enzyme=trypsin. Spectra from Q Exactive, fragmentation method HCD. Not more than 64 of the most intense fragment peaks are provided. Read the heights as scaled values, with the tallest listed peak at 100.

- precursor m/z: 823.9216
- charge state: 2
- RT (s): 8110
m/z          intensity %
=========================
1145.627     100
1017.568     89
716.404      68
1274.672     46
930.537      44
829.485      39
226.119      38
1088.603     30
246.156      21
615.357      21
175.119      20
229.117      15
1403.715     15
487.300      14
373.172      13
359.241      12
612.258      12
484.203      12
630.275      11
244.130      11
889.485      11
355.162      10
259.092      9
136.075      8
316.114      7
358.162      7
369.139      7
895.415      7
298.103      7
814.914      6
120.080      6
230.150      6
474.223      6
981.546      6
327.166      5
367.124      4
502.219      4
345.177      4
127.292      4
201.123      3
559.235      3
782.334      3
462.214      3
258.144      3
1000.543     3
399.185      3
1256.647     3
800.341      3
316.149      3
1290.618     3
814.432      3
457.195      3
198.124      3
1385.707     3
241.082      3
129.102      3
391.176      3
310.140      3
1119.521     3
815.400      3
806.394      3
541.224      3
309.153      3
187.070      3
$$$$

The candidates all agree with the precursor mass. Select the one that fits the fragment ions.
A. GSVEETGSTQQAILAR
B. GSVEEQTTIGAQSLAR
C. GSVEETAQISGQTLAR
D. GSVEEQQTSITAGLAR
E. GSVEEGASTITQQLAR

Option E: GSVEEGASTITQQLAR.

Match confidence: 0.99
Fragment assignments:
y1	175.119
internal EG	187.070
internal VE-28	201.123
b3-18	226.119
internal VE	229.117
internal EE-18	241.082
b3	244.130
y2	246.156
internal EE	259.092
internal EEG-18	298.103
internal EEG	316.114
internal SVE	316.149
a4	345.177
b4-18	355.162
internal VEE	358.162
y3	359.241
b4	373.172
a5	474.223
b5-18	484.203
y4	487.300
b5	502.219
b6-18	541.224
b6	559.235
b7-18	612.258
y5	615.357
b7	630.275
y6	716.404
b9-18	800.341
p-18^2+	814.914
p-17^2+	815.400
y7	829.485
y8	930.537
y9-17	1000.543
y9	1017.568
y10	1088.603
y11	1145.627
y12	1274.672
y13-18	1385.707
y13	1403.715